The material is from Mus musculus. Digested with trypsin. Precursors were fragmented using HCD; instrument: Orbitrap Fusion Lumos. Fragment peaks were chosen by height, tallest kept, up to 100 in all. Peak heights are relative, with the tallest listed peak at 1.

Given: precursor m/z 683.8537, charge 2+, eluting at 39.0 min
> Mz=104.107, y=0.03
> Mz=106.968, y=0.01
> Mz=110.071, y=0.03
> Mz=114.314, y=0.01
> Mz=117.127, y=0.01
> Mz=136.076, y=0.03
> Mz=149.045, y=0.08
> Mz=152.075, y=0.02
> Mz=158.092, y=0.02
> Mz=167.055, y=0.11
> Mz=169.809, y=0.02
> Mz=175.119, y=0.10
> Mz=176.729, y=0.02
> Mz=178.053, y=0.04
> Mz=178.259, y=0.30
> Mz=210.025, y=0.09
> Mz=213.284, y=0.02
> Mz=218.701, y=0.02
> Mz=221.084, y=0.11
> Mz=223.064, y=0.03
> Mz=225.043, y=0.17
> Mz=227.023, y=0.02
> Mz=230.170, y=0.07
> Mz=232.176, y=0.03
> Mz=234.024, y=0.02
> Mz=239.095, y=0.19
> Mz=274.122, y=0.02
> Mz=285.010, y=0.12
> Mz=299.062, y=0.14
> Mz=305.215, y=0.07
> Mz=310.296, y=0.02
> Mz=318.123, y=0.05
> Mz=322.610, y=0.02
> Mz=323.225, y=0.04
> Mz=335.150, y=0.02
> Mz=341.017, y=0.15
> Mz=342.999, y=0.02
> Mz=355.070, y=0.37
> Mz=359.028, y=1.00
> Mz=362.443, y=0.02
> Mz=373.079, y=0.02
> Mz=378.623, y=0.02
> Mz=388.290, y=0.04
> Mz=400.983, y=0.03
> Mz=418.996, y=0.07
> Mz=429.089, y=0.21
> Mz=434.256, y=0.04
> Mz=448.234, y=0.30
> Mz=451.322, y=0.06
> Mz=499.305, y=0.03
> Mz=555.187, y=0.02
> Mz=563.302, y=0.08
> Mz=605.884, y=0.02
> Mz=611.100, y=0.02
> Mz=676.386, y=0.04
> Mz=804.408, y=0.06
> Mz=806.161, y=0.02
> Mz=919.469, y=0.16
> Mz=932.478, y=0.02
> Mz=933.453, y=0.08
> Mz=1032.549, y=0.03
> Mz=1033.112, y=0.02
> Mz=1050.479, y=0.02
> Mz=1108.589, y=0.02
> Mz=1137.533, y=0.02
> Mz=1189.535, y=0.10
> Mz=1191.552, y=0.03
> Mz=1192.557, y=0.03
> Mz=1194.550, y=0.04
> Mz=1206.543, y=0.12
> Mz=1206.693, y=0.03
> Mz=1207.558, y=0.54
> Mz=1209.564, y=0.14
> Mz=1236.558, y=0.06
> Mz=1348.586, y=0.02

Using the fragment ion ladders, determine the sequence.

Precursor m/z = 683.8537, charge = 2+, neutral mass = 1365.693 Da.

y series from the C-terminal end, starting value H2O + H+ (19.018):
y1 175.119: +156.101 = R
y2 335.150: +160.031 = C(+57.02)
y3 448.234: +113.084 = L/I
y ion 804.408: +356.174 = a gap (residues unknown)
y ion 933.453: +129.045 = E
Taking the last y ion from MH+ leaves 433.25 = E with the terminal +304.21

b series (read from the N-terminus; start 1.007, a proton):
b1 434.256: +433.249 = E with the terminal +304.21
b2 563.302: +129.046 = E
b3 676.386: +113.084 = L/I
b5 919.469: +243.083 = a gap, perhaps D + Q, or E + N, or G + W
b6 1032.549: +113.080 = L/I
Last b ion to MH+ minus water: 316.14 = a gap, perhaps C(+57.02) + R

These singly charged ions give only part of the sequence: (+304.21)-EEL[243.083 Da]LC(+57.02)R. Read L as L or I.

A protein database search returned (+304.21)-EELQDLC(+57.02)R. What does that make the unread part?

QD accounts for the 243.083 gap (calc. 243.086).
The whole peptide comes to 1365.688 Da, against 1365.693 measured.

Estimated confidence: 99%
Assigned peaks:
| m/z | ion |
|---|---|
| 175.119 | y1 +R |
| 335.150 | y2 +C(+57.02) |
| 448.234 | y3 +L |
| 804.408 | y6 +LQD |
| 933.453 | y7 +E |
| 434.256 | b1 +(+304.21)-E |
| 563.302 | b2 +E |
| 676.386 | b3 +L |
| 919.469 | b5 +QD |
| 1032.549 | b6 +L |
| 158.092 | y1-NH3 |
| 318.123 | y2-NH3 |
| 305.215 | cleaved tag |